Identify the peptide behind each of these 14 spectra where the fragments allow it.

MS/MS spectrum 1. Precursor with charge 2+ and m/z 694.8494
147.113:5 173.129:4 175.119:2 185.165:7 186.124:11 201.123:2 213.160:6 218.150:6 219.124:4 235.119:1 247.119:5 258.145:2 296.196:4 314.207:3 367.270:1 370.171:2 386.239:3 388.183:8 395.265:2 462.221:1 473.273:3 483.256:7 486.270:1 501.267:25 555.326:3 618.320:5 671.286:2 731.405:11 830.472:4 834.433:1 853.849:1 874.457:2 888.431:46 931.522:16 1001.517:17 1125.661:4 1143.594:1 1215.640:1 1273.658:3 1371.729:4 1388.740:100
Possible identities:
#1 DSGKLPDTLEDAK 0.99
Modifications: none
Explained intensity: 39%
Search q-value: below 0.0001
Measured neutral mass: 1387.684 Da
Annotation: 147.11 is y1; 201.12 is y2-NH3; 218.15 is y2; 370.17 is b4-H2O; 386.24 is internal-SGKL; 388.18 is b4; 462.22 is y4; 473.27 is a5; 483.26 is b5-H2O; 501.27 is b5; 671.29 is internal-PDTLED; 888.43 is y8; 1001.52 is y9; 1273.66 is y12

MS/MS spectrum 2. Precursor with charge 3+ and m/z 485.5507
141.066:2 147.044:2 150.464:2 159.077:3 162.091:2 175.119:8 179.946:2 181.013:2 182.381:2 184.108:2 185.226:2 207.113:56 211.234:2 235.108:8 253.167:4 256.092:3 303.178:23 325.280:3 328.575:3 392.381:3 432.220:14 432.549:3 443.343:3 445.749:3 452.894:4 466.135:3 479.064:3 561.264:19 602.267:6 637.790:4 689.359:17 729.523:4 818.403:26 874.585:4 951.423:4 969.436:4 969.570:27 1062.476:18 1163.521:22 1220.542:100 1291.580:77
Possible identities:
#1 YAGTDEEKEEQR 0.99
Modifications: none
Explained intensity: 80%
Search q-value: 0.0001
Measured neutral mass: 1453.630 Da
Annotation: 141.07 is internal-GT-H2O; 159.08 is internal-GT; 175.12 is y1; 207.11 is a2; 235.11 is b2; 303.18 is y2; 432.22 is y3; 561.26 is y4; 602.27 is y10-NH3^2+; 689.36 is y5; 818.40 is y6; 1062.48 is y8; 1163.52 is y9; 1220.54 is y10; 1291.58 is y11

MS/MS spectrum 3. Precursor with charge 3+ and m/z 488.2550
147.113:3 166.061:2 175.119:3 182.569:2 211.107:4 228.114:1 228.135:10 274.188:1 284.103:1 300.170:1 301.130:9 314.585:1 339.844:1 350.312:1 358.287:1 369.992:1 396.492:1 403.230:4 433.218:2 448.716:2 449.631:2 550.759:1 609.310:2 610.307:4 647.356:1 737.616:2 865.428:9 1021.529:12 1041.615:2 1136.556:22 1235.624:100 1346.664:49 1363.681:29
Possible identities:
#1 VQVDRPPQGHSSR 0.99
Modifications: none
Explained intensity: 84%
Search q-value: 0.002
Measured neutral mass: 1461.743 Da
Annotation: 175.12 is y1; 211.11 is b2-NH3; 228.14 is b2; 433.22 is y8^2+; 609.31 is y11-H2O^2+; 865.43 is y8; 1021.53 is y9; 1136.56 is y10; 1235.62 is y11; 1346.66 is y12-NH3; 1363.68 is y12

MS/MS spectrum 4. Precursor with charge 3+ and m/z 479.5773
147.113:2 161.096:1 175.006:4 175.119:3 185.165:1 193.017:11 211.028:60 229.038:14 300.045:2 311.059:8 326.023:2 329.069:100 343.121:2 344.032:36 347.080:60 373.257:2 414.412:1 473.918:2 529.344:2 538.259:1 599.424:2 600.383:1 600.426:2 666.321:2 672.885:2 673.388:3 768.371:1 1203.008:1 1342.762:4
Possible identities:
#1 AAVWEITGAEFSR 0.90
Modifications: none
Explained intensity: 2%
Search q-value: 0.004
Measured neutral mass: 1435.710 Da
Annotation: 175.12 is y1; 538.26 is y4; 666.32 is y6

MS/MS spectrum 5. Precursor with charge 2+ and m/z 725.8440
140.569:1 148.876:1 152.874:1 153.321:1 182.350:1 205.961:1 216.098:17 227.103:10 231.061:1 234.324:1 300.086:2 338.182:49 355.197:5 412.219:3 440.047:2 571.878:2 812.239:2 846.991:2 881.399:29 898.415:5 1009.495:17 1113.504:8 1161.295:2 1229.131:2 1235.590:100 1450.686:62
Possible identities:
#1 TNPEKGEIEDYR 0.90
Modifications: none
Explained intensity: 91%
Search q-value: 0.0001
Measured neutral mass: 1449.673 Da
Annotation: 216.10 is b2; 227.10 is internal-PE; 338.18 is y2; 355.20 is internal-PEK; 412.22 is internal-PEKG; 881.40 is y7; 1009.50 is y8; 1113.50 is b10; 1235.59 is y10; 1450.69 is p

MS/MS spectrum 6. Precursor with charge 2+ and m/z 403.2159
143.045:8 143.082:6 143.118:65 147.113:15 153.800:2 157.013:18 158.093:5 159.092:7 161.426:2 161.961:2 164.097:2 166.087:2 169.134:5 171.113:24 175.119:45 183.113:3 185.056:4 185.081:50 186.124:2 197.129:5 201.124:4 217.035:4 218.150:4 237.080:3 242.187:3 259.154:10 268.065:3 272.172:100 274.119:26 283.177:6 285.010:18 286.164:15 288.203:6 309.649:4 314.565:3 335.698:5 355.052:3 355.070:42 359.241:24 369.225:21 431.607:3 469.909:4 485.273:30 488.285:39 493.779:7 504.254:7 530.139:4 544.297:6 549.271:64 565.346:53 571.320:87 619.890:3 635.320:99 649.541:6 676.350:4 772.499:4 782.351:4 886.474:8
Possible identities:
#1 AVM(+15.99)EALR 0.98
Modifications: oxidation on M3
Explained intensity: 39%
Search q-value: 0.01
Measured neutral mass: 804.417 Da
Annotation: 143.12 is a2; 158.09 is y1-NH3; 171.11 is b2; 175.12 is y1; 288.20 is y2; 309.65 is y5-NH3^2+; 359.24 is y3; 488.29 is y4; 571.32 is y5-CH4SO; 635.32 is y5

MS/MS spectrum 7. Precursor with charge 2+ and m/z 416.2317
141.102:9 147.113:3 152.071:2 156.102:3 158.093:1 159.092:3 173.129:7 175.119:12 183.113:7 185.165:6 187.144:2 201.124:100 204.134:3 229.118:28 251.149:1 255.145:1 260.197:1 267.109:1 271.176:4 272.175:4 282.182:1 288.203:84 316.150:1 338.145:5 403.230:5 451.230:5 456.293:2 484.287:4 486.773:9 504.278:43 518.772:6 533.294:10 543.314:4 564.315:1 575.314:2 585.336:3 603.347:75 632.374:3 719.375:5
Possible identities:
#1 DLVTDLR 0.99
Modifications: none
Explained intensity: 77%
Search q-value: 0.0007
Measured neutral mass: 830.449 Da
Annotation: 158.09 is y1-NH3; 175.12 is y1; 201.12 is a2; 229.12 is b2; 271.18 is y2-NH3; 288.20 is y2; 316.15 is internal-VTD; 403.23 is y3; 504.28 is y4; 585.34 is y5-H2O; 603.35 is y5

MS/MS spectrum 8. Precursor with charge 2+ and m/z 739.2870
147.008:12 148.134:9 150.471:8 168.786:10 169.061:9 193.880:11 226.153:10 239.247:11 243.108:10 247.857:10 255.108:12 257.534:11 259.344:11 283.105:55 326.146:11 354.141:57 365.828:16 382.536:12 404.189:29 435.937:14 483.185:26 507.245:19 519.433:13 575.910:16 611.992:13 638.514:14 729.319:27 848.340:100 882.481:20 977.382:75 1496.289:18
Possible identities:
#1 EGGGAEEAEDEGGDR 0.60
Measured neutral mass: 1476.559 Da
Annotation: 169.06 is b2-H2O; 243.11 is internal-GGGA; 283.11 is b4-H2O; 354.14 is b5-H2O; 404.19 is y4; 483.19 is b6-H2O; 848.34 is y8; 977.38 is y9

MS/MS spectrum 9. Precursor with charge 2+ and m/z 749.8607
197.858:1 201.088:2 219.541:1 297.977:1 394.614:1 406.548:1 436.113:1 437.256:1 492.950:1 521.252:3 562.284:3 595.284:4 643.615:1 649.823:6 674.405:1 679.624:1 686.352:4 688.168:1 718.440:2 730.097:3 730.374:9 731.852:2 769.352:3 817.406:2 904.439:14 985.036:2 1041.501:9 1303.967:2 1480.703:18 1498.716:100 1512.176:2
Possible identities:
#1 AEGSLHSSPAGPSSSK 0.90
Modifications: none
Explained intensity: 76%
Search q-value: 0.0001
Measured neutral mass: 1497.707 Da
Annotation: 201.09 is b2; 521.25 is y11^2+; 562.28 is y6; 595.28 is b6; 649.82 is y14^2+; 730.37 is y8; 769.35 is b8; 817.41 is y9; 904.44 is y10; 1041.50 is y11; 1498.72 is p

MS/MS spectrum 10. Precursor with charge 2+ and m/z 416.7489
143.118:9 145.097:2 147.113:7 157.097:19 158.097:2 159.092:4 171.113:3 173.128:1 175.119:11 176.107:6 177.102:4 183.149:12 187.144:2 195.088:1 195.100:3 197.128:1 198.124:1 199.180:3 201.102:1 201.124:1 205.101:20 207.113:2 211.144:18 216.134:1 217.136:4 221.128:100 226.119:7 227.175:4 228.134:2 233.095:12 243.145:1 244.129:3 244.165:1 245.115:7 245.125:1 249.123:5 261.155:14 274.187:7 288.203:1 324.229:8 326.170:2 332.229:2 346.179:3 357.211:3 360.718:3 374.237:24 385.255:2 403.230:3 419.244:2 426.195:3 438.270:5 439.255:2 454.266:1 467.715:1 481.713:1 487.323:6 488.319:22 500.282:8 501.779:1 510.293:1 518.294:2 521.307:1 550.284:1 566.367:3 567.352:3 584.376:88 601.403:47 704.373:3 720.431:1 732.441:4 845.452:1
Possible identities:
#1 TFPLLNK 0.99
Modifications: none
Explained intensity: 55%
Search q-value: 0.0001
Measured neutral mass: 831.483 Da
Annotation: 147.11 is y1; 183.15 is internal-PL-CO; 199.18 is internal-LL-CO; 211.14 is internal-PL; 221.13 is a2; 227.18 is internal-LL; 228.13 is internal-LN; 243.15 is y2-H2O; 244.13 is y2-NH3; 244.17 is y4^2+; 249.12 is b2; 261.16 is y2; 324.23 is internal-PLL; 346.18 is b3; 357.21 is y3-NH3; 374.24 is y3; 438.27 is internal-PLLN; 487.32 is y4; 567.35 is y5-NH3; 584.38 is y5

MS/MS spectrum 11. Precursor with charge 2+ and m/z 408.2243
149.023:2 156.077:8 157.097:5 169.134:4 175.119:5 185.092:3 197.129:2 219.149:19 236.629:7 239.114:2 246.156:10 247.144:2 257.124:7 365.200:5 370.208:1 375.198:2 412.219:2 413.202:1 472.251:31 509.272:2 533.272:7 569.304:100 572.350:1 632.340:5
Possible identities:
#1 FVPPEAR 0.99
Modifications: none
Explained intensity: 78%
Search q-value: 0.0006
Measured neutral mass: 814.434 Da
Annotation: 169.13 is internal-VP-CO; 175.12 is y1; 197.13 is internal-VP; 219.15 is a2; 236.63 is y4^2+; 246.16 is y2; 247.14 is b2; 375.20 is y3; 472.25 is y4; 569.30 is y5

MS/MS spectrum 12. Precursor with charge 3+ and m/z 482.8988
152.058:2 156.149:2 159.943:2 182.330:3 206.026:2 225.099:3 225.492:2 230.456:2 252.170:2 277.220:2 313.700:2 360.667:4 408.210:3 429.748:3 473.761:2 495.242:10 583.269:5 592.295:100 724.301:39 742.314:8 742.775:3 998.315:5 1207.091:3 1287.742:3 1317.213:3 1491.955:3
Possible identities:
#1 SHSATNGSIPSSSSK 0.90
Modifications: none
Explained intensity: 75%
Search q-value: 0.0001
Measured neutral mass: 1445.675 Da
Annotation: 225.10 is b2; 408.21 is y4; 495.24 is y5; 592.30 is y6; 724.30 is b8-H2O; 742.31 is b8

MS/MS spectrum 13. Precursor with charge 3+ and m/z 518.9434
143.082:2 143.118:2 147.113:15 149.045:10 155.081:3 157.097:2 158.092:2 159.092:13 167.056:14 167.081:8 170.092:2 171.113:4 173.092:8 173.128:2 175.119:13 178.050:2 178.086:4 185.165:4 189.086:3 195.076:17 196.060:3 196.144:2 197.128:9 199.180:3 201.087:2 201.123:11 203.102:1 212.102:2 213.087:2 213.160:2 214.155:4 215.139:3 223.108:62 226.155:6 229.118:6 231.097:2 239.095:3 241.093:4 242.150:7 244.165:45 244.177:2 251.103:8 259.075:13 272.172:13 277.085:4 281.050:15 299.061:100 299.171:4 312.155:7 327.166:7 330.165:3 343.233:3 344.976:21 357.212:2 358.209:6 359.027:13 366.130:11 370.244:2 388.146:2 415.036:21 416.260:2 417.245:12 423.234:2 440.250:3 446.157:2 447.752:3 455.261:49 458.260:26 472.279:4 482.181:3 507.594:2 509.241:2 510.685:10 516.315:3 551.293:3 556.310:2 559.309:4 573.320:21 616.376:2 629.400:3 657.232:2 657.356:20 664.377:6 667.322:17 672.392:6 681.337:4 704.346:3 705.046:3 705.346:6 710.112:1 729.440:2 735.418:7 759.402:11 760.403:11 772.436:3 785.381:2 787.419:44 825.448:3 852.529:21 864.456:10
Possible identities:
#1 AAVGVTGNDITTPPNK 0.90
Modifications: none
Explained intensity: 12%
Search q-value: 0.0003
Measured neutral mass: 1553.808 Da
Annotation: 143.08 is b2; 147.11 is y1; 214.16 is a3; 242.15 is b3; 299.17 is b4; 358.21 is y3; 455.26 is y4; 556.31 is b7; 657.36 is y6; 785.38 is b9

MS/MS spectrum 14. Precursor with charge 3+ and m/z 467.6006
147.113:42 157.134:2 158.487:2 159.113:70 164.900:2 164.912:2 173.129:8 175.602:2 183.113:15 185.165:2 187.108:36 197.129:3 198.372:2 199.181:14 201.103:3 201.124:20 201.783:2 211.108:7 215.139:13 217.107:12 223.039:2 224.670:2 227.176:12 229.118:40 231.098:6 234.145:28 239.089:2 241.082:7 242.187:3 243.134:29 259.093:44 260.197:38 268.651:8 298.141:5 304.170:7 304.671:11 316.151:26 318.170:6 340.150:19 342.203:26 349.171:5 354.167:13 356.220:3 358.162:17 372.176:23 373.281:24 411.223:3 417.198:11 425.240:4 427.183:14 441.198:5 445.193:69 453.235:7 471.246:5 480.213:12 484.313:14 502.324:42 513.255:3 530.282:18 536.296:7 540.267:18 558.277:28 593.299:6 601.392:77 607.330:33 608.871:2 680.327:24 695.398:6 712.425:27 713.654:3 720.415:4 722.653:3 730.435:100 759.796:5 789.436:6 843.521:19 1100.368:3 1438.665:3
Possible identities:
#1 SVEELLEVELLK 0.99
Modifications: none
Explained intensity: 79%
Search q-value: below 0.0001
Measured neutral mass: 1399.780 Da
Annotation: 147.11 is y1; 159.11 is a2; 187.11 is b2; 199.18 is internal-LL-CO; 201.12 is internal-VE-CO; 211.11 is internal-VE-H2O; 215.14 is internal-EL-CO; 227.18 is internal-LL; 229.12 is internal-VE; 231.10 is internal-EE-CO; 241.08 is internal-EE-H2O; 242.19 is y2-H2O; 243.13 is internal-EL; 259.09 is internal-EE; 260.20 is y2; 298.14 is b3-H2O; 316.15 is b3; 340.15 is internal-VEE-H2O; 342.20 is internal-LEV; 354.17 is internal-EEL-H2O; 356.22 is internal-ELL; 358.16 is internal-VEE; 372.18 is internal-EEL; 373.28 is y3; 417.20 is a4; 427.18 is b4-H2O; 445.19 is b4; 471.25 is internal-VEEL; 484.31 is y4-H2O; 502.32 is y4; 530.28 is a5; 540.27 is b5-H2O; 558.28 is b5; 601.39 is y5; 712.43 is y6-H2O; 730.44 is y6; 843.52 is y7

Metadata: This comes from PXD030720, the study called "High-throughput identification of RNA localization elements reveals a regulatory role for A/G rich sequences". Sample source (organism): Mus musculus. Desthiobiotinylated in vitro transcribed RNA probes on streptavidin beads incubated with differentiated CAD or N2a cell lysate; eluates TCA-precipitated, microwave-assisted trypsin digestion; nanoAcquity UPLC with Q Exactive, HCD; MaxQuant label-free. Protein digestion was performed with trypsin. Note that the instrument was Q Exactive HF. Multiply charged fragments may be listed at their singly charged m/z, since the data were charge-deconvoluted.